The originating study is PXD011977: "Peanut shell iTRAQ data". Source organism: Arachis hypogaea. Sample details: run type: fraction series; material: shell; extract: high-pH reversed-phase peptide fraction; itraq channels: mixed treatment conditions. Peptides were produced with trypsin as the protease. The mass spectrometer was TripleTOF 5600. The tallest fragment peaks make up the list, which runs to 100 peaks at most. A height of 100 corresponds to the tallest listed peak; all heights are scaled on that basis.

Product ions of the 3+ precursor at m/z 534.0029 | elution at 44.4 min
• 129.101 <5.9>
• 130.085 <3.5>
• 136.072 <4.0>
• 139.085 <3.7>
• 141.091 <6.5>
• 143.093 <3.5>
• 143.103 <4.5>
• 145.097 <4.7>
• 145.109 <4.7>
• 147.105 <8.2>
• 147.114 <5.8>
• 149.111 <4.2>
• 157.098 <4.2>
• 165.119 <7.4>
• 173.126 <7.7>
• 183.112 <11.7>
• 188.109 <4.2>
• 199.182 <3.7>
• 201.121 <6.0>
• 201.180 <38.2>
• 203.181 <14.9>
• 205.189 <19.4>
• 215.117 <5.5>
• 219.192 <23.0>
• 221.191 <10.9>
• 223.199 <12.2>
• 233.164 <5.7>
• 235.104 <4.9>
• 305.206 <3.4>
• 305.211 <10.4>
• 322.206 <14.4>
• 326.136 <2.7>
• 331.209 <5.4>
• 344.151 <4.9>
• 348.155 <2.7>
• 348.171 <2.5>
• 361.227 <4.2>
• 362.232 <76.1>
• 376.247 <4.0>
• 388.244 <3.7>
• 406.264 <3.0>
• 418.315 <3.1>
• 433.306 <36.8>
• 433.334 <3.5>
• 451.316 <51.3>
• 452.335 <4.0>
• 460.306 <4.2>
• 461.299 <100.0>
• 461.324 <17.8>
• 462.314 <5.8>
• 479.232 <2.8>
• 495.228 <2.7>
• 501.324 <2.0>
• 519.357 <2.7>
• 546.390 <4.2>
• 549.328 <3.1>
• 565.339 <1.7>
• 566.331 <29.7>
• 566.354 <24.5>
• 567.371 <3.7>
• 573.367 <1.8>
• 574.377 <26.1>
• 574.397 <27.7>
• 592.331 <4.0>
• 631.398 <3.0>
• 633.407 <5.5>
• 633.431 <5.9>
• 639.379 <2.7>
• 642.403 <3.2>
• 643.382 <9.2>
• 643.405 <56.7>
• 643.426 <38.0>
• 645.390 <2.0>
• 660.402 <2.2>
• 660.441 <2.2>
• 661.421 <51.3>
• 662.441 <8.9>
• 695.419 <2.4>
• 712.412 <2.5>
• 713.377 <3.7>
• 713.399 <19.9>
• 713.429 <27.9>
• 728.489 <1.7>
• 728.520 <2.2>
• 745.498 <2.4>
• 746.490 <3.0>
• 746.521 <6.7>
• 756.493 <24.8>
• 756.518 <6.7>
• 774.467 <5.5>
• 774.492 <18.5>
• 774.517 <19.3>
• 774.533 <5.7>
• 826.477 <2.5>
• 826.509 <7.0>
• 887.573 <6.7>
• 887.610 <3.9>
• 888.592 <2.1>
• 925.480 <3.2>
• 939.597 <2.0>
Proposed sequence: (+304.21)-GVISLIFDK(+304.21), almost certain, 99%
Mods: an iTRAQ 8-plex tag on the N-terminus and an iTRAQ 8-plex tag on K9
Theoretical neutral mass: 1598.9857 Da
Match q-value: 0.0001
Interpreted peaks: 173.13 internal IS-CO | 183.11 internal IS-H2O | 201.12 internal IS | 305.21 intact tag | 362.23 b1+ | 433.31 a2+ | 451.32 y1+ | 461.30 b2+ | 546.39 a3+ | 549.33 y2-NH3+ | 566.35 y2+ | 574.38 b3+ | 643.41 b4-H2O+ | 661.42 b4+ | 713.40 y3+ | 756.49 b5-H2O+ | 774.49 b5+ | 826.51 y4+ | 887.57 b6+ | 939.60 y5+